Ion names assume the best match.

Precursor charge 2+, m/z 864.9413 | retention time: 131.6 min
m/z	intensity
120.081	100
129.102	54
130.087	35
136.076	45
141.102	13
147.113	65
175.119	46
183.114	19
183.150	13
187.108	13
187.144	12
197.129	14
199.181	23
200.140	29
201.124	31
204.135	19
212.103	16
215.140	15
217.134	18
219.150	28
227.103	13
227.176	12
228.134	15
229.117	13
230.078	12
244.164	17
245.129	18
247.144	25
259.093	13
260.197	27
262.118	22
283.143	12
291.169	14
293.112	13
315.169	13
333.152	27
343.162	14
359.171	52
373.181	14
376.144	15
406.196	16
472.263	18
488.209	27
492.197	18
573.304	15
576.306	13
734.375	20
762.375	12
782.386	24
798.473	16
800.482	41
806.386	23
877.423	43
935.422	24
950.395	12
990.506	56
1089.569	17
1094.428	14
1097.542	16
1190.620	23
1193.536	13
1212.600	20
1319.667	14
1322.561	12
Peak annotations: 120.081 imm F; 990.506 y8; 175.119 y1; 136.076 imm Y; 877.423 y7; 219.150 a2; 247.144 b2; 806.386 y6; 1190.620 y10; 1089.569 y9; 1319.667 y11
Call: VFYETVLATQELC(cam)R [99%]
Elemental formula: C77H121N19O24S
Monoisotopic mass: 1727.8553 Da
Error: +7.4 ppm
Share of listed intensity explained: 29%
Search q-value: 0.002
From protein: Myelin regulatory factor homolog 2 (myrf-2, D9PTN5)
Protein positions: 637-650
Taxon: Caenorhabditis elegans
Measured neutral mass: 1727.868 Da

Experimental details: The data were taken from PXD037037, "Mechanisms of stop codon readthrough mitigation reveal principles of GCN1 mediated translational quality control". The study's record names Caenorhabditis elegans and Homo sapiens. Protein cleavage by trypsin. Mass spectrometer Q Exactive HF, fragmentation HCD.